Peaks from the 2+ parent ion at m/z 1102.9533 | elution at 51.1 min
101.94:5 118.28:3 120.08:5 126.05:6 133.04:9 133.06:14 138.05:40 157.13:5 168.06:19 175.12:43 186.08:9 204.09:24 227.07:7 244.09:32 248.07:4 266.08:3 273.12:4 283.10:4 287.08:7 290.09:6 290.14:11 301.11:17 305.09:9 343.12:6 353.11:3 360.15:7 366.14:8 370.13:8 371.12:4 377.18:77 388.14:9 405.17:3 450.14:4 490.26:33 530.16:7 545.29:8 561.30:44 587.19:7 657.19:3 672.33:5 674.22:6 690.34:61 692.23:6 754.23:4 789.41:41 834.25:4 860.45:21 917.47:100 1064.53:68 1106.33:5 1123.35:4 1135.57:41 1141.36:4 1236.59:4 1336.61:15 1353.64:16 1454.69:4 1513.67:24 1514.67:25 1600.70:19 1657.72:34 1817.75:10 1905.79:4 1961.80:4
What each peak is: [(120.08, "immonium F"), (133.04, "immonium C(cam)"), (175.12, "y1"), (227.07, "b2-NH3"), (244.09, "b2"), (248.07, "internal SC[Carbamidomethyl]"), (273.12, "a3"), (283.10, "b3-H2O"), (287.08, "internal GSC[Carbamidomethyl]-H2O"), (290.14, "y2"), (301.11, "b3"), (305.09, "internal GSC[Carbamidomethyl]"), (360.15, "y3-NH3"), (370.13, "b4-H2O"), (371.12, "b4-NH3"), (377.18, "y3"), (388.14, "b4"), (450.14, "internal C[Carbamidomethyl]W[Dioxidation]A"), (490.26, "y4"), (530.16, "b5-H2O"), (561.30, "y5"), (587.19, "b6-H2O"), (672.33, "y6-H2O"), (674.22, "b7-H2O"), (690.34, "y6"), (692.23, "b7"), (789.41, "y7"), (834.25, "b8-H2O"), (860.45, "y8"), (917.47, "y9"), (1064.53, "y10"), (1123.35, "b10-H2O"), (1135.57, "y11"), (1141.36, "b10"), (1336.61, "y12-NH3"), (1353.64, "y12"), (1513.67, "y13"), (1514.67, "y13 iso1"), (1600.70, "y14"), (1657.72, "y15"), (1817.75, "y16"), (1961.80, "y18")]
Ranking:
- DQGSC[Carbamidomethyl]GSC[Carbamidomethyl]W[Dioxidation]AFGAVEAISDR (probable)
Calculated mass: 2203.8899 Da | Share of listed intensity explained: 82% | Bond coverage: 18 of 19 | Protein match: Cathepsin B (Ctsb, P10605) | Position in protein: 101-120

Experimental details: Biological source: Mus musculus. The sample: material: blood plasma. Peptides were generated by digestion with trypsin. Method used for fragmentation: HCD.